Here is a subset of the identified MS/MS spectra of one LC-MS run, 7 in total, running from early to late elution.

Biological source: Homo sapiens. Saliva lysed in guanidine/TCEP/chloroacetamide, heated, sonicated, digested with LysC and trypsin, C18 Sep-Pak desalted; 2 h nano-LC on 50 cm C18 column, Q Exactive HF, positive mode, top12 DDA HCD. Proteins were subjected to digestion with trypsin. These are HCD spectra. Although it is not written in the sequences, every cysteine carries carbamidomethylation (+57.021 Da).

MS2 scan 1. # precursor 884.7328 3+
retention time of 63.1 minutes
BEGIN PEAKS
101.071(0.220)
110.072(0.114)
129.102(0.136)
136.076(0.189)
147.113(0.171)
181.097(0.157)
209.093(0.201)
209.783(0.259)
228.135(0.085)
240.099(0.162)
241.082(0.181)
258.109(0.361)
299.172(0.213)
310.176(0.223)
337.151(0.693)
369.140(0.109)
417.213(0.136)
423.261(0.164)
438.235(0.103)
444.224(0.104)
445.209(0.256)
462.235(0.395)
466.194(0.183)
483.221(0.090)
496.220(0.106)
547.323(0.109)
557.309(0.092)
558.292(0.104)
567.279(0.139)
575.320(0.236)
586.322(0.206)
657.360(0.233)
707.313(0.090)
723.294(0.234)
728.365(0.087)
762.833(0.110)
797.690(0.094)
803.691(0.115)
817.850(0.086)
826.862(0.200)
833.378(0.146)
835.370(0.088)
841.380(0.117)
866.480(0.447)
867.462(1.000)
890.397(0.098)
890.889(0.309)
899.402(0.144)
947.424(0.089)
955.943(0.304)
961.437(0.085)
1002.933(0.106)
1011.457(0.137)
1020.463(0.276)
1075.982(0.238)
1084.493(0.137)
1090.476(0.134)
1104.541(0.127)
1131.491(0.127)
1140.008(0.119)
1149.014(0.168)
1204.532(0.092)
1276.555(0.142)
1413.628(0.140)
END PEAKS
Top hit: EPQEQELQQQHWEQHEEYQK with an M+1 precursor
Estimated confidence: 90%
Monoisotopic mass: 2650.1684 Da | Cleavages seen: 15 of 19
Annotation:
101.071 imm. Q
110.072 imm. H
129.102 y1-H2O
136.076 imm. Y
147.113 y1
209.093 b2-H2O
240.099 QE-H2O internal
258.109 QE internal
337.151 b3-H2O
438.235 y3
466.194 b4-H2O
483.221 PQEQ internal
567.279 y4
707.313 y10 2+
723.294 b6-H2O
762.833 y11-NH3 2+
826.862 y12-NH3 2+
833.378 y6
835.370 y12 2+
841.380 y19 3+
890.397 y13-H2O 2+
890.889 y13-NH3 2+
899.402 y13 2+
947.424 y14-NH3 2+
955.943 y14 2+
961.437 y7
1011.457 y15-H2O 2+
1020.463 y15 2+
1075.982 y16-NH3 2+
1084.493 y16 2+
1090.476 y8
1140.008 y17-H2O 2+
1149.014 y17 2+
1204.532 y18-NH3 2+
1276.555 y9
1413.628 y10

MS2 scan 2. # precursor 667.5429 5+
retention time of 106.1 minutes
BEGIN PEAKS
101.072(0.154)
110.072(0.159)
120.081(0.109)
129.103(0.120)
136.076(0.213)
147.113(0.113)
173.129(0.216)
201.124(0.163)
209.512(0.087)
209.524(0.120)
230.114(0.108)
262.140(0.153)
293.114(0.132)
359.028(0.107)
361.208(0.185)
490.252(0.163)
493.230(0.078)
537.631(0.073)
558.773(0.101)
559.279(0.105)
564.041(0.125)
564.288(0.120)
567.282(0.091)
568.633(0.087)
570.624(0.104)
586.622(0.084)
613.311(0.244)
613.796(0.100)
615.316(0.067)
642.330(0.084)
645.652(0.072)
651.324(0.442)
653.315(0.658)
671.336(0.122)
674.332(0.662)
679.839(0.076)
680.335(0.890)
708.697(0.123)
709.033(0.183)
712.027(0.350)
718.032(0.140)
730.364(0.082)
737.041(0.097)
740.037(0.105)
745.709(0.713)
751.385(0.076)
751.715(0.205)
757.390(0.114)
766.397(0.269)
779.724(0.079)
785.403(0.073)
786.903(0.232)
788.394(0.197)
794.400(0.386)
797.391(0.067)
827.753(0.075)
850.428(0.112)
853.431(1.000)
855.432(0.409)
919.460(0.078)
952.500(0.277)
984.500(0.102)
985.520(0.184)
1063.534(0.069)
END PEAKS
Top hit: RATTEDRNTALETLHQNSITQVSIYEVDK with an M+1 precursor
Estimated confidence: 90%
Monoisotopic mass: 3331.6644 Da | Cleavages seen: 20 of 28
Annotation:
101.072 imm. Q
110.072 imm. H
129.103 y1-H2O
136.076 imm. Y
147.113 y1
173.129 SI-CO internal
201.124 SI internal
230.114 TQ internal
262.140 y2
293.114 YE internal
361.208 y3
490.252 y4
493.230 SIYE internal
558.773 b10 2+
559.279 b5
570.624 b15 3+
613.311 b16 3+
615.316 b11 2+
651.324 b17 3+
653.315 y5
679.839 b12 2+
680.335 b18 3+
718.032 b19 3+
730.364 b13 2+
751.715 b20 3+
766.397 y6
786.903 b14 2+
794.400 b21 3+
853.431 y7
855.432 b15 2+
919.460 b16 2+
952.500 y8
1063.534 y9-NH3

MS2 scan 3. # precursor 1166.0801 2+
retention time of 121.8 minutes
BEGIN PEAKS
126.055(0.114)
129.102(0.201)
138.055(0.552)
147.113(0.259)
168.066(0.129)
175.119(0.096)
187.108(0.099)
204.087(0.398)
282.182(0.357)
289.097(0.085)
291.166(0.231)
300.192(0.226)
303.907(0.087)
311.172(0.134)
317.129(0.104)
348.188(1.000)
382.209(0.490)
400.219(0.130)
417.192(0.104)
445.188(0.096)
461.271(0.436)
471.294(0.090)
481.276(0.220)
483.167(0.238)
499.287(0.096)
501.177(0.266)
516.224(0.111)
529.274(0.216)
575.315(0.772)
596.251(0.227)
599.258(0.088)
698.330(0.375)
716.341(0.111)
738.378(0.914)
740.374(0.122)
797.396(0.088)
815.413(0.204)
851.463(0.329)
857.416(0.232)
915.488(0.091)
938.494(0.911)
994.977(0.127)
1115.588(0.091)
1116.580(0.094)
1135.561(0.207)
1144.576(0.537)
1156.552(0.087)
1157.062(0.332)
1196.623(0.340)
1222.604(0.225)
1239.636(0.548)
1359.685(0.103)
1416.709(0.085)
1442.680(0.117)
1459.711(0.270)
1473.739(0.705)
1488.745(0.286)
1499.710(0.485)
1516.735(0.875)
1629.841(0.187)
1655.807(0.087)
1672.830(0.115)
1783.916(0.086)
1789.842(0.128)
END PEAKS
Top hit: VSLAGACGVGGYGSR[Deamidated]SLYNLGGSK
Estimated confidence: 99%
Monoisotopic mass: 2330.1325 Da | Precursor mass error: +5.6 ppm | Cleavages seen: 16 of 23
Annotation:
129.102 y1-H2O
147.113 y1
187.108 b2
282.182 b3-H2O
289.097 GAC internal
291.166 y3
300.192 b3
317.129 CGV internal
348.188 y4
461.271 y5
471.294 a6
481.276 b6-H2O
499.287 b6
575.315 y6
698.330 b8-H2O
716.341 b8
738.378 y7
797.396 b17 2+
815.413 b9
851.463 y8
938.494 y9
1157.062 p-H2O 2+
1222.604 y12-NH3
1239.636 y12
1442.680 y14-NH3
1459.711 y14
1499.710 y15-NH3
1516.735 y15
1655.807 y17-NH3
1672.830 y17

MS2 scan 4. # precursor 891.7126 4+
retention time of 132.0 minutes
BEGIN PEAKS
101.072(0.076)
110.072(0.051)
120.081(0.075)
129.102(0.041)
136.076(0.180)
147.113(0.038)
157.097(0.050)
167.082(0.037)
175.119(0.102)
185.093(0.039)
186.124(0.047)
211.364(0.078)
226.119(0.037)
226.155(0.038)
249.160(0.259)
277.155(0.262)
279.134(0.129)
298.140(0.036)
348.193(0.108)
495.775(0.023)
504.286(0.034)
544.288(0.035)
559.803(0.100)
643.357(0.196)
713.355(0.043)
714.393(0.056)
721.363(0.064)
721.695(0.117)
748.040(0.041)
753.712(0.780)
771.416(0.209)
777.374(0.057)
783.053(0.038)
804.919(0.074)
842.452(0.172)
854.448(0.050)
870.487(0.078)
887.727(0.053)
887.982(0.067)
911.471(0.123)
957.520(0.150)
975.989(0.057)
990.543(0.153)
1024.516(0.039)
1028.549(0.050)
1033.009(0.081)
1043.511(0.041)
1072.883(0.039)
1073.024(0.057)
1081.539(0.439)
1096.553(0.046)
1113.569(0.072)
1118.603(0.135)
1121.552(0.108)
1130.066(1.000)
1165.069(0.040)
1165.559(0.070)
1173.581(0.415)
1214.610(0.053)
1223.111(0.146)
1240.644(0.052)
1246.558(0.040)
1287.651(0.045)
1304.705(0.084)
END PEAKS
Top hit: YLAPKGFGGVQVSPPNENVAIHNPFRPWWER with an M+1 precursor
Estimated confidence: 90%
Monoisotopic mass: 3561.8058 Da | Cleavages seen: 13 of 30
Annotation:
101.072 imm. Q
110.072 imm. H
120.081 imm. F
129.102 GV-CO internal
136.076 imm. Y
157.097 GV internal
167.082 SP-H2O internal
175.119 y1
185.093 SP internal
186.124 KG internal
226.155 PK internal
249.160 a2
277.155 b2
348.193 b3
495.775 b10 2+
544.288 PKGFGG internal
559.803 b11 2+
721.363 y17 3+
721.695 y17 3+ isotope
753.712 y18 3+
804.919 y12 2+
854.448 y13 2+
911.471 y14 2+
975.989 y15 2+
990.543 b10
1033.009 y16 2+
1073.024 y17-NH3 2+
1081.539 y17 2+
1118.603 b11
1121.552 y18-NH3 2+
1130.066 y18 2+
1165.069 y19-NH3 2+
1214.610 y20-NH3 2+
1223.111 y20 2+
1287.651 y9
1304.705 b13

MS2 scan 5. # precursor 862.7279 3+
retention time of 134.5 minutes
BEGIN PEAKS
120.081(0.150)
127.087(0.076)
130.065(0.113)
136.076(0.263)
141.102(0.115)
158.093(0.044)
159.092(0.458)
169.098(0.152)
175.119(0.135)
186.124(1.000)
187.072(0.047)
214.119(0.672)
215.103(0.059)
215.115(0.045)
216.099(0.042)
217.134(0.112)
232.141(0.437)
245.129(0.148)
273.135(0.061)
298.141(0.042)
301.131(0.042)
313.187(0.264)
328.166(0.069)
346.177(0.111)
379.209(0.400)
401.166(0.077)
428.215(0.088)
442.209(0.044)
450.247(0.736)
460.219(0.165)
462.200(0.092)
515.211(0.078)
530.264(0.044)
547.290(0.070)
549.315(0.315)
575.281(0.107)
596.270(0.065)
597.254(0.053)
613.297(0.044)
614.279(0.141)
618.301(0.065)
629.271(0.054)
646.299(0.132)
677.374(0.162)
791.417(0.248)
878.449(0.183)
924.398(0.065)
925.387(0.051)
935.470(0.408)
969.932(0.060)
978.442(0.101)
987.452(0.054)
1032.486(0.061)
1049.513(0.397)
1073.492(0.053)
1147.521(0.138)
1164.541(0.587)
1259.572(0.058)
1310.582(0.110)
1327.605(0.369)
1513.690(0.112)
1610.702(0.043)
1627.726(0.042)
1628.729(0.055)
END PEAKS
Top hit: NVVDGQ[Deamidated]PFTNWYDNGSNQVAFGR
Estimated confidence: 95%
Monoisotopic mass: 2585.1571 Da | Precursor mass error: +1.8 ppm | Cleavages seen: 18 of 22
Annotation:
120.081 imm. F
136.076 imm. Y
158.093 y1-NH3
159.092 imm. W
175.119 y1
186.124 a2
187.072 GQ[Deamidated] internal
214.119 b2
215.103 VD internal
215.115 y2-NH3
216.099 TN internal
217.134 PF-CO internal
232.141 y2
245.129 PF internal
273.135 NW-CO internal
301.131 NW internal
313.187 b3
328.166 PFT-H2O internal
346.177 PFT internal
379.209 y3
401.166 VDGQ[Deamidated] internal
428.215 b4
450.247 y4
460.219 PFTN internal
549.315 y5
596.270 b6-H2O
597.254 b6-NH3
614.279 b6
646.299 PFTNW internal
677.374 y6
791.417 y7
878.449 y8
935.470 y9
978.442 y17-NH3 2+
1032.486 y10-NH3
1049.513 y10
1073.492 b10
1147.521 y11-NH3
1164.541 y11
1259.572 b11
1310.582 y12-NH3
1327.605 y12
1513.690 y13
1610.702 y14-NH3
1627.726 y14
1628.729 y14 isotope

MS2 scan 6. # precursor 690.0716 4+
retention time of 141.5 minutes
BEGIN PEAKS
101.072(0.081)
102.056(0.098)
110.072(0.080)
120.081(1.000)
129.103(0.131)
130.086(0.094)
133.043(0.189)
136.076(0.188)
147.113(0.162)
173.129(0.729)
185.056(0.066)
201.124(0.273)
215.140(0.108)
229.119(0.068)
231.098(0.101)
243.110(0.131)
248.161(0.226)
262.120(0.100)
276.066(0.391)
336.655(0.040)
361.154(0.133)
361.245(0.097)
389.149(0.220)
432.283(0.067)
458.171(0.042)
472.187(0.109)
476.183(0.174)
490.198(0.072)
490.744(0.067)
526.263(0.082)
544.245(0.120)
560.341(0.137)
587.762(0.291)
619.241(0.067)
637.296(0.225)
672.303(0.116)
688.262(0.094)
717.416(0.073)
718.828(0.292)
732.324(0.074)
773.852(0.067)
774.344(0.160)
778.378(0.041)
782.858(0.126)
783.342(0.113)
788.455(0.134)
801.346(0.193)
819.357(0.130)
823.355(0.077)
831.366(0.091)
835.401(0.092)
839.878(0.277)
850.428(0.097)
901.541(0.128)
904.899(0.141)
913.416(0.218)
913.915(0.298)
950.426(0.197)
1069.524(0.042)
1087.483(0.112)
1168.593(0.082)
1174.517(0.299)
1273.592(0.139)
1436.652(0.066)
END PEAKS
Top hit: SICDITEIFNQYVSHDCDGAALTK
Estimated confidence: 99%
Monoisotopic mass: 2756.2422 Da | Precursor mass error: +5.5 ppm | Cleavages seen: 18 of 23
Annotation:
101.072 imm. Q
102.056 imm. E
110.072 imm. H
120.081 imm. F
129.103 y1-H2O
130.086 y1-NH3
133.043 imm. C(cam)
136.076 imm. Y
147.113 y1
173.129 a2
201.124 b2
215.140 IT internal
229.119 DI internal
231.098 TE internal
243.110 NQ internal
248.161 y2
262.120 FN internal
276.066 CD internal
361.154 b3
361.245 y3
389.149 ICD internal
432.283 y4
458.171 b4-H2O
476.183 b4
490.198 CDIT internal
544.245 y10 2+
560.341 y6
587.762 y11 2+
637.296 y12 2+
672.303 b6-H2O
718.828 y13 2+
773.852 y14-H2O 2+
774.344 y14-NH3 2+
782.858 y14 2+
801.346 b7-H2O
819.357 b7
831.366 y15-NH3 2+
835.401 y8
839.878 y15 2+
904.899 y16-NH3 2+
913.416 y16 2+
913.915 y16 2+ isotope
950.426 y9
1087.483 y10
1174.517 y11
1273.592 y12
1436.652 y13

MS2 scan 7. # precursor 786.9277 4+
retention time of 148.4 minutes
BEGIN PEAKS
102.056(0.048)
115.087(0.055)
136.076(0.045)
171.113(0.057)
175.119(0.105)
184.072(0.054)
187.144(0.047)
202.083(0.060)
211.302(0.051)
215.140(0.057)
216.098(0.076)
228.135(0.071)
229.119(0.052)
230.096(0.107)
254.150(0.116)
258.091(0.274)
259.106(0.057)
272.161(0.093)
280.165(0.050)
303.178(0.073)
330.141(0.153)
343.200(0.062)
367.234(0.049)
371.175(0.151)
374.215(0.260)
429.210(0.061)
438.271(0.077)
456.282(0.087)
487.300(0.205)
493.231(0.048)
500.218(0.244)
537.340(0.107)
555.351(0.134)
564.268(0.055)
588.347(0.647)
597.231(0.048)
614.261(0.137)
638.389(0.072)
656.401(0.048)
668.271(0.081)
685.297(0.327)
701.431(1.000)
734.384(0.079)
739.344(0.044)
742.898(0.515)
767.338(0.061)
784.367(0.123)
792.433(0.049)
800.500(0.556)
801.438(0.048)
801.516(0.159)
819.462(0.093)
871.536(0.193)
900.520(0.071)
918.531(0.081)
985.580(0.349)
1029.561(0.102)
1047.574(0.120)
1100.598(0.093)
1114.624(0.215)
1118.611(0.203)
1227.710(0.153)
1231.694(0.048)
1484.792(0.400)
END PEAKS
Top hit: LGTLAVTYVEAINSGAVPCLENAVITLAQR with an M+1 precursor
Estimated confidence: 90%
Monoisotopic mass: 3142.6696 Da | Cleavages seen: 23 of 29
Annotation:
102.056 imm. E
136.076 imm. Y
171.113 b2
175.119 y1
184.072 NS-H2O internal
187.144 TL-CO internal
202.083 NS internal
215.140 TL internal
216.098 SGA internal
228.135 IN internal
229.119 VE internal
230.096 PC-CO internal
254.150 b3-H2O
258.091 PC internal
259.106 NSG internal
272.161 b3
303.178 y2
330.141 NSGA internal
343.200 GTLA internal
367.234 b4-H2O
371.175 PCL internal
374.215 y3
438.271 b5-H2O
456.282 b5
487.300 y4
493.231 TYVE internal
500.218 PCLE internal
537.340 b6-H2O
555.351 b6
588.347 y5
614.261 PCLEN internal
638.389 b7-H2O
656.401 b7
685.297 PCLENA internal
701.431 y6
734.384 y13-NH3 2+
742.898 y13 2+
792.433 y14 2+
800.500 y7
819.462 b8
871.536 y8
900.520 b9-H2O
918.531 b9
985.580 y9
1029.561 b10-H2O
1047.574 b10
1100.598 b11-H2O
1114.624 y10
1118.611 b11
1227.710 y11
1231.694 b12
1484.792 y13